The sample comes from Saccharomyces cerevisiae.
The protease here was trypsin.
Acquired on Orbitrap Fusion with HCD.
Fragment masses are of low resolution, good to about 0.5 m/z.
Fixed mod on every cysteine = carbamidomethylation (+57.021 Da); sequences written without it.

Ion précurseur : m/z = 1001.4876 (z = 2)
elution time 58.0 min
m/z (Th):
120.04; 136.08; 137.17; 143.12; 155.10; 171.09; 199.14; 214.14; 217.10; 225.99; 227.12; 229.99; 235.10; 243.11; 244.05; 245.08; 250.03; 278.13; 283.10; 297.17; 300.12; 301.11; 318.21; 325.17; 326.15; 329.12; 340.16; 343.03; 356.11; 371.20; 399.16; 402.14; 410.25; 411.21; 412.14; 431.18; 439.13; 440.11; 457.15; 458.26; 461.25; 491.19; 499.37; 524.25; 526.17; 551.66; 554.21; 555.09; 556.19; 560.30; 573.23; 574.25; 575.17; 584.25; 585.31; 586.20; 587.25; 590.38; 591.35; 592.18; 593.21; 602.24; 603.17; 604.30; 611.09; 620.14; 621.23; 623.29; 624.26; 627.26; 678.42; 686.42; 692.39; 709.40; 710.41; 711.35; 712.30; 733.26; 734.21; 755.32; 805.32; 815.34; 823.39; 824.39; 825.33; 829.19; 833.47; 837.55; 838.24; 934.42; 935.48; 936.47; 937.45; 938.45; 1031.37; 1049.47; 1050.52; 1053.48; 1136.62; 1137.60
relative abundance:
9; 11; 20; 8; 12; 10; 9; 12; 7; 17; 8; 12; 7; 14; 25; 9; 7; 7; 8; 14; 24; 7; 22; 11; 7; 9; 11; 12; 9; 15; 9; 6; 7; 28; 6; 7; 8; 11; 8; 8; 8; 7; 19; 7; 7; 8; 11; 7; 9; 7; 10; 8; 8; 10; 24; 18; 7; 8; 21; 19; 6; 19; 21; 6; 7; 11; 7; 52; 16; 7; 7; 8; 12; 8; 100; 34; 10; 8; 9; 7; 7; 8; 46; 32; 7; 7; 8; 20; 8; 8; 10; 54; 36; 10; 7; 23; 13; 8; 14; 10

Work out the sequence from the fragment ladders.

Precursor (2+) at m/z 1001.4876: neutral mass 2000.961 Da.

y series from the C-terminal end, starting value H2O + H+ (19.018):
y 155.10: +136.08 = a stretch that the mass alone does not identify
y 283.10: +128.00 = a gap that could be K/Q, or A + G
y 340.16: +57.06 = G
y 411.21: +71.05 = A
y 526.17: +114.96 = D
y 623.29: +97.12 = P
y 710.41: +87.12 = S
y 823.39: +112.98 = L/I
y 936.47: +113.08 = L/I
y 1049.47: +113.00 = L/I
y 1136.62: +87.15 = S
Last y ion to MH+: 865.35 = a stretch that the mass alone does not identify

Reading from the N-terminal end, the b series starts at a proton (1.007):
b2 244.05: +243.04 = a gap that could be D + K/Q, or E + N, or G + W, or R + S
b3 343.03: +98.98 = V
b4 457.15: +114.12 = N
b5 620.14: +162.99 = Y

Between the cleavages of b 620.14 and y 1136.62, by the precursor mass: 246.22 = a gap that could be D + M, or F + V, or M(+15.99) + V

Sequence with mass gaps: (243.04 Da)VNY(246.22 Da)SLLLSPDAG(128.00 Da)(136.08 Da). Read L as L or I.

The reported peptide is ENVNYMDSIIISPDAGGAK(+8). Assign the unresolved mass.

EN accounts for the 243.04 gap (calc. 243.086).
MD accounts for the 246.22 gap (calc. 246.067).
GA accounts for the 128.00 gap (calc. 128.059).
K(+8) accounts for the 136.08 gap (calc. 136.109).
Peptide mass: 2000.960 Da (calculated).

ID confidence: very strong, 99%
Peak identities:
136.08  imm Y
137.17  y1-H2O
155.10  y1
225.99  b2-H2O or y2
244.05  b2
283.10  y3
325.17  b3-H2O
340.16  y4
343.03  b3
411.21  y5
439.13  b4-H2O
440.11  b4-NH3
457.15  b4
526.17  y6
602.24  b5-H2O
603.17  b5-NH3
604.30  b5-NH3 isotope
620.14  b5
623.29  y7
624.26  y7 isotope
710.41  y8
711.35  y8 isotope
733.26  b6-H2O
734.21  b6-NH3
805.32  y9-H2O
823.39  y9
824.39  y9 isotope
838.24  a7
936.47  y10
937.45  y10 isotope
1049.47  y11
1050.52  y11 isotope
1136.62  y12
1137.60  y12 isotope